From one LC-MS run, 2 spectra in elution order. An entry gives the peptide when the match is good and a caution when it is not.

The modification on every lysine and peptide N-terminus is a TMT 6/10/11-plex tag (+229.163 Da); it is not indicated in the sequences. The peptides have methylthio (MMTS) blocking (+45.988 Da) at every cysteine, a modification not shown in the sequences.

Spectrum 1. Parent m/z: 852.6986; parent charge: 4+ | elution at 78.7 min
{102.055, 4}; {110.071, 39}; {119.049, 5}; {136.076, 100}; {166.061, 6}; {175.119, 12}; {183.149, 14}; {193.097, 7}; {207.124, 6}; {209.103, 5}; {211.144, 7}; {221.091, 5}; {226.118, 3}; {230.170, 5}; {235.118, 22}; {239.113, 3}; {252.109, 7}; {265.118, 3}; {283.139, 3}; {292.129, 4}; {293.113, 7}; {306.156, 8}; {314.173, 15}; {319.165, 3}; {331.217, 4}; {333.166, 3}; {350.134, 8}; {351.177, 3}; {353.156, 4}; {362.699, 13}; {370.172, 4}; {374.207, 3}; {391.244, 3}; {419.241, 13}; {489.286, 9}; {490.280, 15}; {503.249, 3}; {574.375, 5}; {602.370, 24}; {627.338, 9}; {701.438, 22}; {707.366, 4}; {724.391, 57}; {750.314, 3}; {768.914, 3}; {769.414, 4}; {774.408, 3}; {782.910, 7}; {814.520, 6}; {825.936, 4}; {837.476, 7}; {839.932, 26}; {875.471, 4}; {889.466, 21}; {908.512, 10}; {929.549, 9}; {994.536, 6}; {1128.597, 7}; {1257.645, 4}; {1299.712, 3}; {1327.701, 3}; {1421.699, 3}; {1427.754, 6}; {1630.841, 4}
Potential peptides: {"TTGIVLDS[Dehydrated]GDGVTHNVPIYEGYALPHAIMR": "65%", "TTGIVLDSGD[Dehydrated]GVTHNVPIYEGYALPHAIMR": "10%", "TTGIVLDSGDGVT[Dehydrated]HNVPIYEGYALPHAIMR": "10%"}
The peaks do not settle the modification site.
Precursor neutral mass: 3406.765 Da
Annotated peaks under the best match: 102.055 E immonium | 110.071 H immonium | 136.076 Y immonium | 175.119 y1 | 183.149 internal PI-28 | 193.097 internal GY-28 | 207.124 internal PH-28 | 209.103 internal HA | 211.144 internal PI | 221.091 internal GY | 230.170 cleaved tag | 235.118 internal PH | 239.113 internal TH | 252.109 internal HN | 265.118 internal YE-28 | 292.129 internal GYA | 293.113 internal YE | 306.156 y2 | 314.173 y5^2 | 331.217 b1 | 350.134 internal YEG | 351.177 internal HNV | 353.156 internal THN | 362.699 y6^2 | 374.207 internal PIY | 419.241 y3 | 489.286 b3 | 490.280 y4 | 503.249 internal PIYE | 574.375 a4 | 602.370 b4 | 627.338 y5 | 701.438 b5 | 707.366 y6-17 | 724.391 y6 | 782.910 b14^2 | 814.520 b6 | 837.476 y7 | 839.932 b15^2 | 889.466 b16^2 | 908.512 y8 | 929.549 b7 | 994.536 b18^2 | 1128.597 y10 | 1257.645 y11 | 1427.754 b13 | 1630.841 y14

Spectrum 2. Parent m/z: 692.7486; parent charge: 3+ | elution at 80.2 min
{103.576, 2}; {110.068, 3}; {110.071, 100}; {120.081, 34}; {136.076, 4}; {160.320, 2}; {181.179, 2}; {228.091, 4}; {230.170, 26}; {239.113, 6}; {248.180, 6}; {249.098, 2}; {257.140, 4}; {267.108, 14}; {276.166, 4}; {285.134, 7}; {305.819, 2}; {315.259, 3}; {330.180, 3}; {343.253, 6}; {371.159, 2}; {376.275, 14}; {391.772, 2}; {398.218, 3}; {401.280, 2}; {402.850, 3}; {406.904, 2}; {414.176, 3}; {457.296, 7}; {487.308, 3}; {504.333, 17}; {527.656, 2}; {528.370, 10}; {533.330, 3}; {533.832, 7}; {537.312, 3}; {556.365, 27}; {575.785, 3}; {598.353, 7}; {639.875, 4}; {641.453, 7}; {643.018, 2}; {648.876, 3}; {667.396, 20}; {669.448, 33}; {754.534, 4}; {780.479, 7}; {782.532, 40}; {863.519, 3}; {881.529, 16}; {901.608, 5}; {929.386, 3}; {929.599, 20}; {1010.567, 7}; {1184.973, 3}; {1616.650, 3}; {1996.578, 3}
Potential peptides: {"IGGVILFHETLYQK": "99%"}
Mods: only the fixed ones
Precursor mass error: +2.6 ppm
Share of listed intensity explained: 88%
Precursor neutral mass: 2075.224 Da
Termini: one end was not made by the enzyme
Annotated peaks: 110.071 H immonium | 120.081 F immonium | 136.076 Y immonium | 230.170 cleaved tag | 239.113 internal HE-28 | 249.098 internal HE-18 | 257.140 internal FH-28 | 267.108 internal HE | 285.134 internal FH | 315.259 a1 | 343.253 b1 | 376.275 y1 | 398.218 internal LFH | 414.176 internal FHE | 457.296 b3 | 487.308 y2-17 | 504.333 y2 | 528.370 a4 | 533.832 b8^2 | 556.365 b4 | 598.353 b9^2 | 639.875 b10-18^2 | 641.453 a5 | 648.876 b10^2 | 667.396 y3 | 669.448 b5 | 754.534 a6 | 780.479 y4 | 782.532 b6 | 863.519 y5-18 | 881.529 y5 | 901.608 a7 | 929.599 b7 | 1010.567 y6

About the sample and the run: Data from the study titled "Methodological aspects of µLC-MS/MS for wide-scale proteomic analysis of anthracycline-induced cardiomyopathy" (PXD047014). Taxon: Oryctolagus cuniculus. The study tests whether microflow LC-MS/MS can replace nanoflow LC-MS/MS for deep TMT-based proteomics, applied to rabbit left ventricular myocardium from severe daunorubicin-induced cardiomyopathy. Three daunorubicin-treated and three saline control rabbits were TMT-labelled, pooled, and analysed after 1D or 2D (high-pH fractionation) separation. LV myocardium lysed in SDC/urea, TCEP/MMTS, acetone precipitation, Lys-C/trypsin digestion, TMT 10-plex labelling and pooling, high-pH reversed-phase fractionation, microflow (HALO C18, 1 mm) or nanoflow LC on Q Exactive Plus, positive mode MS2. The sample: strain: New Zealand White; material: left ventricular myocardium; tmt channels: daunorubicin-treated and saline control, 3 animals each. Peptides were produced with trypsin as the protease. For these spectra the fragmentation method was HCD.